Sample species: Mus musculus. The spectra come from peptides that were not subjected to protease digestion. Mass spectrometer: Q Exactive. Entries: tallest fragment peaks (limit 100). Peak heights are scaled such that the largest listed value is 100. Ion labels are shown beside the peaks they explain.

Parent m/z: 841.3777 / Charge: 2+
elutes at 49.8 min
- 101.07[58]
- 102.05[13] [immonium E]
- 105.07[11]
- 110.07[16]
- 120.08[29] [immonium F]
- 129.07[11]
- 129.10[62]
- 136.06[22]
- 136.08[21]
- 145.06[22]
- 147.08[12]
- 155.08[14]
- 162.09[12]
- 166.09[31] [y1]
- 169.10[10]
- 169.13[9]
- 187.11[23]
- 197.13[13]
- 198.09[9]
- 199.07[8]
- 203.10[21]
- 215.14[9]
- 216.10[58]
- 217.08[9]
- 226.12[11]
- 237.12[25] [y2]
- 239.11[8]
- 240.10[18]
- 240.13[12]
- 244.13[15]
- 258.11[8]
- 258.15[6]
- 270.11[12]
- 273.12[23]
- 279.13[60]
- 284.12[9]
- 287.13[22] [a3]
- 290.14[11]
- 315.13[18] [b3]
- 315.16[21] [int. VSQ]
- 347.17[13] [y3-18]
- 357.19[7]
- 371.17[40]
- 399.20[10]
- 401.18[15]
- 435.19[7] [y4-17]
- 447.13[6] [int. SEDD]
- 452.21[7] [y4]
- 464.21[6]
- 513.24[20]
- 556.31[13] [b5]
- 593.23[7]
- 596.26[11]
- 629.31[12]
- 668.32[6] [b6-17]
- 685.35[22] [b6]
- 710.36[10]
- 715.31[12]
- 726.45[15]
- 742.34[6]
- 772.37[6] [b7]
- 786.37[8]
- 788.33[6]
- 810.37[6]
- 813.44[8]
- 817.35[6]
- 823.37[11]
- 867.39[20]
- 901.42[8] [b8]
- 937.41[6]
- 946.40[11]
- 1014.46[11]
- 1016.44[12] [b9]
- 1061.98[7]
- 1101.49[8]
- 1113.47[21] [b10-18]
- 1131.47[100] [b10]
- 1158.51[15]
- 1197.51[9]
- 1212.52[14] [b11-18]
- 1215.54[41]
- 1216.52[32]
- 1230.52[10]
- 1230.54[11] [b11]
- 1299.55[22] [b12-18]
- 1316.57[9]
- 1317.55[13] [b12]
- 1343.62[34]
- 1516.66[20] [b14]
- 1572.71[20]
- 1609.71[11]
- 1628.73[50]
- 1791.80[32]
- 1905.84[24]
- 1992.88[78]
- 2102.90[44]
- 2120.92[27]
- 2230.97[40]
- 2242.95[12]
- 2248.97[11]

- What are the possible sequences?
  * NAEKLESEDDVSQAF (almost certain)